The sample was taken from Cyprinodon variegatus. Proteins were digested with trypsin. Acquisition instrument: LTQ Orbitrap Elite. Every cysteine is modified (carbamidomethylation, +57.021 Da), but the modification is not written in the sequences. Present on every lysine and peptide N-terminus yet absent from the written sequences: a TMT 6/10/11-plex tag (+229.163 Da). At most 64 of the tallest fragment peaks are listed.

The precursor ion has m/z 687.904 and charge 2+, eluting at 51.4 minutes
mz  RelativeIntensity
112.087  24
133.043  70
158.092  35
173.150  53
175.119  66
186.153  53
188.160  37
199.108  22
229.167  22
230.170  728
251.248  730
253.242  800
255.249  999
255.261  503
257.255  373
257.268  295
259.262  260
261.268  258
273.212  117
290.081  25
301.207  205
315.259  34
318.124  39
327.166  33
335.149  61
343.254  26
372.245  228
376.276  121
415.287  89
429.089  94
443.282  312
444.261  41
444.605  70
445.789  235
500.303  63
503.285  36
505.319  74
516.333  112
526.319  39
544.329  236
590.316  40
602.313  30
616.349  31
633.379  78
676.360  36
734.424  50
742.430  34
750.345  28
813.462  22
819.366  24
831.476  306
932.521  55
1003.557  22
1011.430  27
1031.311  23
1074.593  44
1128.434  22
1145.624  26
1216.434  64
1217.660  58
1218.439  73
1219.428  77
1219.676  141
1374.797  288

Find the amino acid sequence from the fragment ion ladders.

Taking the precursor at m/z 687.904 with its charge of 2+, we get a neutral mass of 1373.793 Da.

y ions in order from the C-terminus, measured from water plus a proton (19.018):
y1 376.276: +357.258 = K(+229.16)
y2 505.319: +129.043 = E
y3 633.379: +128.060 = Q
y4 734.424: +101.045 = T
y5 831.476: +97.052 = P
y6 932.521: +101.045 = T
y7 1003.557: +71.036 = A
y8 1074.593: +71.036 = A
Delta (MH+ - last y): 300.21 = A with the terminal +229.16

b fragments, read from the N-terminus, starting with one proton (1.007):
b1 301.207: +300.200 = A with the terminal +229.16
b2 372.245: +71.038 = A
b3 443.282: +71.037 = A
b4 544.329: +101.047 = T
b6 742.430: +198.101 = a gap (could be P + T, in either order)
MH+ minus water minus the last b ion: 614.36 = an unassigned stretch

Calculated mass 1373.792 Da; matched peptide AAATPTQEK.

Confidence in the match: 0.99
Assigned peaks:
  230.170 whole tag
  443.282 b3
  831.476 y5
  1374.797 precursor
  544.329 b4
  372.245 b2
  301.207 b1
  376.276 y1
  273.212 a1
  516.333 a4
  415.287 a3
  633.379 y3
  505.319 y2
  932.521 y6
  734.424 y4
  1074.593 y8
  526.319 b4-H2O
  742.430 b6
  327.166 int(PTQ)
  616.349 y3-NH3
  813.462 y5-H2O
  1003.557 y7